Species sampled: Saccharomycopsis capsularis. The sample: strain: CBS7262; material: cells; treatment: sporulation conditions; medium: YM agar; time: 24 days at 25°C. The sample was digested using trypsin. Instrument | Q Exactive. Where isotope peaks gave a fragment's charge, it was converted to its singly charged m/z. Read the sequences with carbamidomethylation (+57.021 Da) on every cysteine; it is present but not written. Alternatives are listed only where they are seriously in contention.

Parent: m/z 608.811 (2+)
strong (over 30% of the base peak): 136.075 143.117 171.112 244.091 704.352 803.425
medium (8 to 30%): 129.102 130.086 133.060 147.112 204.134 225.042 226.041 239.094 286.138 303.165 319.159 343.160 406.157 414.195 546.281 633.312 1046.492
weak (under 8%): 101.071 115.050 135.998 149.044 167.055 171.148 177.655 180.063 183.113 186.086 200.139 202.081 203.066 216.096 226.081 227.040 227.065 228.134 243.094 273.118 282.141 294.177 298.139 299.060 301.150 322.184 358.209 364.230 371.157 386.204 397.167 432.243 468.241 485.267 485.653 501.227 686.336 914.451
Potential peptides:
1. AVDQVASNIDGK (confidence 99%)
PTMs: none; Elemental formula: C50H85N15O20; Calculated mass: 1215.6095 Da; Share of listed intensity explained: 69%; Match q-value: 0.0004; Observed mass: 1215.607 Da; Order not shown by the fragments: A1-V2
Labelled peaks: y1 at 147.112; y2 at 204.134; y3 at 319.159; y4 at 432.243; y5 at 546.281; y6 at 633.312; y7 at 704.352; y8 at 803.425; y10 at 1046.492; b2 at 171.112; b3 at 286.138; b4 at 414.195; y1-H2O at 129.102; y1-NH3 at 130.086; y3-H2O at 301.150; y7-H2O at 686.336; y9-NH3 at 914.451; b4-NH3 at 397.167; a2 at 143.117; a4 at 386.204; internal QV-CO at 200.139; internal SN at 202.081; internal DQ-CO at 216.096; internal QV at 228.134; internal DQ at 244.091; internal ASN at 273.118; internal VDQ at 343.160; imm(Q) at 101.071